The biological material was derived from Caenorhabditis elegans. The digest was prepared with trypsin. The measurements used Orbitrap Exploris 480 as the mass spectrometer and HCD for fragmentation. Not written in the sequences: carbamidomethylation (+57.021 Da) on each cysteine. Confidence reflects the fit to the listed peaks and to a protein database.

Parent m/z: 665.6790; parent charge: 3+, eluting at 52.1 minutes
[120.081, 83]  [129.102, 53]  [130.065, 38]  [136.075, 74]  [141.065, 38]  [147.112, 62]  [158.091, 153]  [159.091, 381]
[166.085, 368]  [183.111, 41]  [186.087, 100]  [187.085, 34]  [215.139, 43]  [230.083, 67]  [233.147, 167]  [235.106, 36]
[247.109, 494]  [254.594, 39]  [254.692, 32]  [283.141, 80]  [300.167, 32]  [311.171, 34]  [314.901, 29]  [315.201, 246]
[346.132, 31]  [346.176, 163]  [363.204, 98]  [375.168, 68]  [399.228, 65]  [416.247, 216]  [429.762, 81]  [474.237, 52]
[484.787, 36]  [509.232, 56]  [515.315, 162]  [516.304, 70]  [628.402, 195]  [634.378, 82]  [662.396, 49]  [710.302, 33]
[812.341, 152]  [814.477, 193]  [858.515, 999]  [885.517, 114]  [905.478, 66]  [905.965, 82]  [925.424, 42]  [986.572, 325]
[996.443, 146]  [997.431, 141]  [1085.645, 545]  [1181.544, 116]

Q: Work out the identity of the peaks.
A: 129.102 y(1)-H2O | 147.112 y(1) | 158.091 a(2) | 159.091 imm(W) | 186.087 b(2) | 283.141 b(3) | 315.201 y(3) | 399.228 y(4)-NH3 | 416.247 y(4) | 509.232 internal PPGQE | 515.315 y(5) | 628.402 y(6) | 814.477 y(7) | 885.517 y(8) | 905.478 y(17)++ | 997.431 b(10) | 1181.544 b(12)

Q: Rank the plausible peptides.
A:
#1 NAPPGQESTDLAWLVTPAK | high, 99%